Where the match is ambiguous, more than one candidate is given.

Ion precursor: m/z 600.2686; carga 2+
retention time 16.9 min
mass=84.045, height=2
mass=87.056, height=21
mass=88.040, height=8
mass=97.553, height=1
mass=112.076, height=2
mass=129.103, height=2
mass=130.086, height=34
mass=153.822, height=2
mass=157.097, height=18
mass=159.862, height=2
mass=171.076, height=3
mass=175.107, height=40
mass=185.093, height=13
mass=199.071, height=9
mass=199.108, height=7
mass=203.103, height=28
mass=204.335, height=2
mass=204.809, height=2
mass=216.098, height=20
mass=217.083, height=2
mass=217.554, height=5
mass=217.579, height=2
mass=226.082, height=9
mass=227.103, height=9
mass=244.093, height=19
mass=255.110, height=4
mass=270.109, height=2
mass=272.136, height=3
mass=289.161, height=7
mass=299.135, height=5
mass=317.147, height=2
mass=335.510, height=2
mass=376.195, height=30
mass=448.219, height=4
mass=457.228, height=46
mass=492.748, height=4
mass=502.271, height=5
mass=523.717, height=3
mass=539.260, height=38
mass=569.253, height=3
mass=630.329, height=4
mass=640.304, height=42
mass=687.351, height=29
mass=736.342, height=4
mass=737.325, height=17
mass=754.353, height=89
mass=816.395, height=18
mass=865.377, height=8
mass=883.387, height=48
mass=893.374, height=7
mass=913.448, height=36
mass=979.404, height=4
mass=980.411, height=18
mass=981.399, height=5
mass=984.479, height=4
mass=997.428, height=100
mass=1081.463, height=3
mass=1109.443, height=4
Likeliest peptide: TTNENTYSNR (prob. 99%)
Modified residues: none
Molecular formula: C47H74N16O21
Backbone bonds with an ion: 7 of 9
Measured neutral mass: 1198.523 Da
Residues whose order the peaks leave open: N9-R10
Fragment assignments: 84.045 immonium E-H2O | 87.056 immonium N | 175.107 a2 | 185.093 b2-H2O | 203.103 b2 | 216.098 int TN | 226.082 int NE-H2O | 244.093 int NE | 272.136 y2-NH3 | 289.161 y2 | 299.135 b3-H2O | 317.147 b3 | 376.195 y3 | 539.260 y4 | 640.304 y5 | 736.342 y6-H2O | 737.325 y6-NH3 | 754.353 y6 | 865.377 y7-H2O | 883.387 y7 | 893.374 b8-H2O | 979.404 y8-H2O | 980.411 y8-NH3 | 997.428 y8 | 1081.463 y9-NH3
Likely interfering peptide: ESAPEGQAQQR [z=2] - 217.083 b2 | 502.271 y4 | 630.329 y5 | 687.351 y6 | 816.395 y7 | 913.448 y8

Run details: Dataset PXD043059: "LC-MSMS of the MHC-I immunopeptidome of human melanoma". Derived from Homo sapiens. Recorded for this sample: extract: MHC class I immunoprecipitated peptides. No protease step here; the peptides were measured undigested. Analysis was carried out on orbitrap.